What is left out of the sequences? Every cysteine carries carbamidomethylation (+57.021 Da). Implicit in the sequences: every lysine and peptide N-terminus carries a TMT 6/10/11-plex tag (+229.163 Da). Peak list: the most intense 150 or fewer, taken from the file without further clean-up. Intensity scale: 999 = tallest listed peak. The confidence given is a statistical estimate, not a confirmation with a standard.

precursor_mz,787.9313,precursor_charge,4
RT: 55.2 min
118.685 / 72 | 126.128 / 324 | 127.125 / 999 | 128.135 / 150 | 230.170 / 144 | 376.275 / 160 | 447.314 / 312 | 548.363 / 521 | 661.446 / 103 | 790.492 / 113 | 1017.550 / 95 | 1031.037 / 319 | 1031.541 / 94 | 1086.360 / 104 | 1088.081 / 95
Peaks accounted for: 376.275 (y1) | 447.314 (y2) | 548.363 (y3) | 661.446 (y4) | 790.492 (y5) | 1031.037 (b13 2+) | 230.170 (whole tag) | 126.128 (reporter) | 127.125 (reporter) | 128.135 (reporter) | 1031.541 (b13 2+ isotope)
First choice: LKETTERLEDEEEINAELTAK
Estimated confidence: 90%
PTMs: only the fixed ones
Chemical formula: C127[13C]12H233N30[15N]3O48
Theoretical neutral mass: 3147.7119 Da
Precursor error: -5.0 ppm
Bond coverage: 6 of 20
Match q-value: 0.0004
Neutral mass: 3147.696 Da

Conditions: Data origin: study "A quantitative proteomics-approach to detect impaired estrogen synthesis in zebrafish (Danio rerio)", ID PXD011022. The sample material stems from Danio rerio. Recorded for this sample: material: testis; time: 21 days exposure. The peptides come from proteins digested with trypsin. Note that the instrument was Q Exactive.